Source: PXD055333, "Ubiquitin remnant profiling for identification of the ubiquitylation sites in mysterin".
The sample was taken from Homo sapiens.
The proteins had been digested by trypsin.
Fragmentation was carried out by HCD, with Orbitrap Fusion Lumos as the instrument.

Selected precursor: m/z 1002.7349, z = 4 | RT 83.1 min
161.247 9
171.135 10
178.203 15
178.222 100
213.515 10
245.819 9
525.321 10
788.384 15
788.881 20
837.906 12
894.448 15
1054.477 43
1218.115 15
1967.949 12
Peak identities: 1054.477 (y(16)++); 788.384 (b(14)++); 837.906 (b(15)++ +V); 894.448 (b(16)++ +I); 788.881 (b(14)++ isotope)
Best candidate: MEIVDHALHALTDEVIIPHSGWEREPNEDC(+57.02)K(+114.04)PR
Match probability: 0.60
Neutral mass: 4006.910 Da